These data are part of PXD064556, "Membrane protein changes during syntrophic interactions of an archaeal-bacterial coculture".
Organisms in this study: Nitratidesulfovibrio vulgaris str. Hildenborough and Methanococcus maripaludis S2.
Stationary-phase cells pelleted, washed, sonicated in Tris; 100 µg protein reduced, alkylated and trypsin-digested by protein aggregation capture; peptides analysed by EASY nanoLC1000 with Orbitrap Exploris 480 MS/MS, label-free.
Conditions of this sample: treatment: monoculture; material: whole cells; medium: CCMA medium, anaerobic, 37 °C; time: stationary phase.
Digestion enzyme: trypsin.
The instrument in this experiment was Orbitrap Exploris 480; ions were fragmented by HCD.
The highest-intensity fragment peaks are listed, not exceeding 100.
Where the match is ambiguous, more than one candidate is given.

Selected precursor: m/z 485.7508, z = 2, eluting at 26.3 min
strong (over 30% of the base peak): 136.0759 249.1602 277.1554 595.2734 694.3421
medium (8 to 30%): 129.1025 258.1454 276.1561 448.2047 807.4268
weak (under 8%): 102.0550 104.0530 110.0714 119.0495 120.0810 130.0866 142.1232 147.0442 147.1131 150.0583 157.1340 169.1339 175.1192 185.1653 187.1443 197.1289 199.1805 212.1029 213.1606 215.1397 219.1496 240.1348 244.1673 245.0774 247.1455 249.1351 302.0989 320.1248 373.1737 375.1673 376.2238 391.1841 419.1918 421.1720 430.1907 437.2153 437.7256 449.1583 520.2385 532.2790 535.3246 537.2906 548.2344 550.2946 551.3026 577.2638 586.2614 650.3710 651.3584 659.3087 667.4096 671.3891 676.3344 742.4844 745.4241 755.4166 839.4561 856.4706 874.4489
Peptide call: MSTLDYLK
Reliability: 85%
Competing matches: another sequence or form, 15%
Molecular formula: C43H71N9O14S
Calculated mass: 969.4841 Da
Bond coverage: 4 of 7
Organism: Methanococcus maripaludis
Neutral mass: 969.487 Da
Residues the ladder does not order: S2-T3, L4-D5, Y6-L7
Identified fragments: imm Y 136.0759 | y1-H2O 129.1025 | y1 147.1131 | b3 320.1248 | b5 548.2344 | imm M 104.0530 | y1-NH3 130.0866 | a5 520.2385 | y7 839.4561 | y5 651.3584